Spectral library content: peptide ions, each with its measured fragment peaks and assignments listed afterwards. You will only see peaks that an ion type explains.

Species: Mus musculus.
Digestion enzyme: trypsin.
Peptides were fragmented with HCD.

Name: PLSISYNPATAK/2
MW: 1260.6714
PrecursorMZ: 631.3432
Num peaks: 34
129.1024 10 y1-18
130.0863 6 y1-17
136.0758 6 immonium Y
147.1130 12 y1
169.0974 5 int PA
183.1494 100 a2
201.1235 9 y2-17
211.1442 35 b2
218.1499 9 y2
223.1086 2 int SY-28
251.1028 2 int SY
252.1341 11 int PAT-18
270.1449 10 int PAT
278.1131 4 int YN
280.1658 22 b3-18
283.1405 2 int NPA
298.1762 29 b3
319.1974 12 y3
341.1821 5 int PATA
365.1452 5 int SYN
384.1873 2 int NPAT
390.2341 4 y4
393.2478 4 b4-18
469.2761 8 y5-18
487.2876 51 y5
583.3212 1 y6-18
601.3284 11 y6
764.3901 9 y7
775.3961 1 b7
851.4267 25 y8
964.5106 9 y9
1033.5275 2 y10-18
1051.5427 26 y10
1164.6212 6 y11
Conf.: firm

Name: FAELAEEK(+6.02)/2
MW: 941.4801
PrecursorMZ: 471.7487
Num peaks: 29
84.0453 1 immonium E-18
86.0974 5 immonium L/I
102.0558 4 immonium E
120.0814 100 immonium F
135.1229 5 y1-18
136.1068 3 y1-17
153.1335 6 y1
173.0927 2 int AE-28
185.1292 2 int LA
191.1185 32 a2
201.0876 9 int AE
215.1398 2 int EL-28
219.1135 14 b2
243.1348 2 int EL
259.0930 2 int EE
264.1658 8 y2-18
282.1763 8 y2
296.1616 2 int AEL-18
314.1718 5 int AEL
330.1304 2 int AEE
348.1561 2 b3
393.2084 6 y3-18
411.2187 2 y3
443.2154 1 int ELAE
482.2565 7 y4
595.3412 5 y5
706.3730 2 y6-18
724.3840 4 y6
795.4208 3 y7
Conf.: firm